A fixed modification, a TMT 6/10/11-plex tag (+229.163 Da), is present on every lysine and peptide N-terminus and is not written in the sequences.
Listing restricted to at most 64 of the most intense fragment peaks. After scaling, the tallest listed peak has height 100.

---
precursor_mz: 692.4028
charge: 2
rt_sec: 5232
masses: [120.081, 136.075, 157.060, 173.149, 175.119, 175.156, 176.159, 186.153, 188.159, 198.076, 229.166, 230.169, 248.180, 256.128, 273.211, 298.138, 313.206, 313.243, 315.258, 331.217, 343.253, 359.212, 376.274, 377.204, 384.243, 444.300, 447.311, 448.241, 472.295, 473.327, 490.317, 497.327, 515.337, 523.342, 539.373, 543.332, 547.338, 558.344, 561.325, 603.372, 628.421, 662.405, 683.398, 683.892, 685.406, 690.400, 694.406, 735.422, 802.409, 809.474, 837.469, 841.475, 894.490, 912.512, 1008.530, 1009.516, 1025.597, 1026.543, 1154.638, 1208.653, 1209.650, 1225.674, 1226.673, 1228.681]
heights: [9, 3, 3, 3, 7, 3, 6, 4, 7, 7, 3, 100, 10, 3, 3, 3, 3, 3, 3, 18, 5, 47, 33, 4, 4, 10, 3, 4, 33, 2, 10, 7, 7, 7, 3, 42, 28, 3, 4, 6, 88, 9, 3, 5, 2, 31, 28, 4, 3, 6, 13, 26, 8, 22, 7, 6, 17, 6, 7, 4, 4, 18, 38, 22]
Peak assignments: y1 at 376.274, y2 at 490.317, y3 at 547.338, y4 at 694.406, y5 at 841.475, y6 at 912.512, y7 at 1025.597, b1 at 359.212, b2 at 472.295, b3 at 543.332, b4 at 690.400, b5 at 837.469, b6 at 894.490, b7 at 1008.530, y6-NH3++ at 448.241, a1 at 331.217, a2 at 444.300, a3 at 515.337, a4 at 662.405, a5 at 809.474, parent-H2O++ at 683.398, parent-NH3++ at 683.892, imm(F) at 120.081, cleaved tag at 230.169
Best hit: ELAFFGNK
Conf.: high
Mods: only the fixed ones
Error: -3.9 ppm
From protein: Falten (fal, Q965E5)
Location: 391-398
Organism: Drosophila melanogaster
Observed mass: 1382.791 Da
Order not shown by the fragments: none

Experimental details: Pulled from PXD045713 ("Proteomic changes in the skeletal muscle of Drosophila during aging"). The biological material was derived from Drosophila melanogaster. Experimental condition: run type: fraction series; strain: w1118; material: thorax (skeletal muscle), male; mixed conditions: age 1 week and 8 weeks; fraction: 4. Digestion of the proteins employed trypsin. The instrument was Orbitrap Fusion, and the fragmentation method was HCD.